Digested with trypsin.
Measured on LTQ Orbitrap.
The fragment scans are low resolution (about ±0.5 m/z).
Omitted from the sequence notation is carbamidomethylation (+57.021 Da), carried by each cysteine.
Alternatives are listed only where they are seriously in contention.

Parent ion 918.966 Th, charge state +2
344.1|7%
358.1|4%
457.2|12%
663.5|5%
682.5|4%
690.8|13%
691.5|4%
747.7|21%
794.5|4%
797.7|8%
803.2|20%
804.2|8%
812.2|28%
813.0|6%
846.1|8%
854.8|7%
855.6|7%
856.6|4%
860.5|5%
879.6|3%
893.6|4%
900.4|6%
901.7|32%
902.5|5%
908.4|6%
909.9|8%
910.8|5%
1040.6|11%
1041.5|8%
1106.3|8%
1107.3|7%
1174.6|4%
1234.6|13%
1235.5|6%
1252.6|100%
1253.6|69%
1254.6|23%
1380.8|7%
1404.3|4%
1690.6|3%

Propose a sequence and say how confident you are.
VDELKPDFTETETGKK
Reliability: 99%

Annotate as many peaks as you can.
- y6, 663.5
- y8 +TE, 893.6
- y9 +F, 1040.6
- y11 +PD, 1252.6
- y12 +K, 1380.8
- y12^2, 690.8
- y13^2 +L, 747.7
- y14^2 +E, 812.2
- b3 +VDE, 344.1
- b4 +L, 457.2
- b6 +KP, 682.5
- b10, 1174.6
- b15^2, 846.1
- y11-H2O, 1234.6
- y15-H2O^2, 860.5
- precursor-H2O^2, 909.9
- y9 M+1, 1041.5
- y11 M+1, 1253.6